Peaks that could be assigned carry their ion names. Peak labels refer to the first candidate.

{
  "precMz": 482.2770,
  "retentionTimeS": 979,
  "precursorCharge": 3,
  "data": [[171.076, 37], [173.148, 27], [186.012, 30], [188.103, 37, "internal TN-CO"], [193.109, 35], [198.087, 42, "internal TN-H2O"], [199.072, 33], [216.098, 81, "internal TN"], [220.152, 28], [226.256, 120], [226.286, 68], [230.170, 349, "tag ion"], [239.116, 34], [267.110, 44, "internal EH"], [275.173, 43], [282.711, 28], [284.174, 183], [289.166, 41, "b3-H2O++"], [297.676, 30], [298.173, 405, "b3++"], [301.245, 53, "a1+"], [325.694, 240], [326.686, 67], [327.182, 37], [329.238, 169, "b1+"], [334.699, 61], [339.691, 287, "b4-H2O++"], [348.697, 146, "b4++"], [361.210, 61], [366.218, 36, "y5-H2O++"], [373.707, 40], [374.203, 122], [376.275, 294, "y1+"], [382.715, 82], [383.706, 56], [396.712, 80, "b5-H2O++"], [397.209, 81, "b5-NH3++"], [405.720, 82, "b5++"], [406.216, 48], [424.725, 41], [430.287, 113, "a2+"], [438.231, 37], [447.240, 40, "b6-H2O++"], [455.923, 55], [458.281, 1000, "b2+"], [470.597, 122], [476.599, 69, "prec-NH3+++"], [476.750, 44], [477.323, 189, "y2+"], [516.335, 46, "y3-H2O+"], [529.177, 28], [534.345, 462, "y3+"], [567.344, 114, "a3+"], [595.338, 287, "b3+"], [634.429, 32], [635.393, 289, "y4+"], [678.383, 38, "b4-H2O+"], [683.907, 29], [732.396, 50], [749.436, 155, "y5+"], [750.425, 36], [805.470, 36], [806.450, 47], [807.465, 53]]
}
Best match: [+229.1629]-VEHTNTGTK[+229.1629], 99%
Modified residues: a TMT 6/10/11-plex tag on the N-terminus and a TMT 6/10/11-plex tag on K9; Molecular formula: C56[13C]8H107N15[15N]2O20; Calculated monoisotopic mass: 1443.8087 Da; Precursor mass error: +0.3 ppm; Intensity explained: 70%; Backbone bonds with an ion: 8 of 8; Protein: Glycogen phosphorylase, liver form (PYGL, P06737); Species: Homo sapiens; Observed mass: 1443.809 Da; Residues whose order the peaks leave open: none

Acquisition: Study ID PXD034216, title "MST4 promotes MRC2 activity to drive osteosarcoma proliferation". Sample origin: Homo sapiens. Experimental condition: strain: SaOS-2; material: osteosarcoma cells; tmt mix: MST4 overexpression and empty vector control, three replicates each. Digestion of the proteins employed trypsin. Acquisition details: instrument Orbitrap Fusion, fragmentation HCD.